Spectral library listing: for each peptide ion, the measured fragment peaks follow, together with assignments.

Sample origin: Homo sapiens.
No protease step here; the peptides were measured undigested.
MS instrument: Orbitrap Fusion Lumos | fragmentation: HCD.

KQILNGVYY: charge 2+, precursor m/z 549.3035
120.081 | 5,
129.102 | 8,
132.102 | 9,
136.076 | 100 "imm. Y",
165.055 | 20,
173.128 | 7,
182.081 | 44 "y1",
197.128 | 7,
243.134 | 26,
271.140 | 8 "internal NGV",
312.631 | 7,
328.118 | 5,
345.144 | 49 "y2",
370.244 | 6 "b3",
384.224 | 4 "internal LNGV",
483.329 | 4 "b4",
623.254 | 8,
623.353 | 5,
624.256 | 11,
637.366 | 6 "b6-NH3",
640.381 | 4,
642.430 | 4,
654.393 | 22 "b6",
665.055 | 4,
673.339 | 4,
725.467 | 8 "a7",
735.452 | 6 "b7-H2O",
736.337 | 9,
736.436 | 17 "b7-NH3",
737.340 | 19,
753.462 | 58 "b7",
771.406 | 5,
772.409 | 9,
835.409 | 4,
836.406 | 11,
852.426 | 6,
888.530 | 5 "a8",
899.503 | 6 "b8-NH3",
901.449 | 4,
916.526 | 21 "b8"
Estimated probability: 99%

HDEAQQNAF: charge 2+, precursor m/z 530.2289
110.071 | 15 "imm. H",
120.081 | 33 "imm. F",
158.092 | 9 "internal NA-CO",
166.086 | 48 "y1",
182.081 | 7,
186.087 | 12 "internal NA",
199.181 | 8,
226.082 | 9,
237.123 | 19 "y2",
240.098 | 8,
243.109 | 13 "internal QN",
253.093 | 23 "b2",
291.119 | 28 "b5^2",
299.633 | 15,
337.114 | 18,
355.148 | 18 "b6^2",
363.130 | 12,
381.146 | 8,
382.136 | 16 "b3",
389.660 | 18,
399.167 | 10,
403.657 | 13 "b7-NH3^2",
412.170 | 29 "b7^2",
435.162 | 12 "b4-H2O",
439.175 | 8 "b8-NH3^2",
447.689 | 71 "b8^2",
449.249 | 9,
453.173 | 71 "b4",
470.199 | 21,
581.232 | 100 "b5",
598.258 | 10,
692.264 | 9 "b6-NH3",
709.291 | 69 "b6",
779.352 | 9,
806.306 | 11 "b7-NH3",
823.334 | 55 "b7",
833.370 | 10,
866.376 | 8 "a8",
877.344 | 11 "b8-NH3",
894.370 | 32 "b8"
Estimated probability: 99%

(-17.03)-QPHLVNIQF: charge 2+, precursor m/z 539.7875
120.081 | 45 "imm. F",
129.102 | 8,
132.102 | 15,
136.076 | 16,
150.058 | 31,
157.133 | 14,
159.076 | 9,
159.092 | 16,
166.086 | 43 "y1",
169.097 | 9,
178.218 | 10,
185.092 | 10,
199.180 | 16,
207.080 | 23,
211.144 | 8,
227.175 | 10,
229.118 | 10,
233.164 | 11,
247.129 | 9,
265.658 | 11,
276.134 | 10 "y2-H2O",
277.119 | 18 "y2-NH3",
301.058 | 9,
301.154 | 8,
316.131 | 9,
318.181 | 8,
334.143 | 19,
346.151 | 8 "b3",
370.708 | 15,
379.221 | 8,
447.203 | 11,
459.234 | 16 "b4",
528.316 | 8,
546.270 | 8,
558.304 | 30 "b5",
644.349 | 8 "a6",
672.346 | 100 "b6",
760.413 | 9,
772.364 | 14,
785.431 | 37 "b7"
Estimated probability: 99%

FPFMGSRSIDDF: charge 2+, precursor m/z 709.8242
120.081 | 78 "imm. F",
129.102 | 22,
133.086 | 31,
136.076 | 15,
166.086 | 13 "y1",
177.112 | 15,
178.212 | 9,
183.149 | 38,
211.144 | 30,
217.133 | 57 "a2",
245.128 | 59 "b2",
281.113 | 11 "y2",
376.168 | 9 "internal PFM",
392.197 | 17 "b3",
415.199 | 9,
475.288 | 9,
553.751 | 12,
580.838 | 44,
616.306 | 10,
627.284 | 17 "b11^2",
636.289 | 45 "y11^2",
679.513 | 25,
731.331 | 8,
736.403 | 8,
737.404 | 9,
747.347 | 9,
837.446 | 37,
862.373 | 17,
894.416 | 18,
896.411 | 67 "y8",
950.529 | 51,
1009.440 | 19 "y9-H2O",
1027.450 | 90 "y9",
1028.569 | 8,
1063.613 | 21,
1106.492 | 10,
1138.532 | 8 "b10",
1160.664 | 35,
1174.518 | 100 "y10",
1271.575 | 23 "y11"
Estimated probability: 99%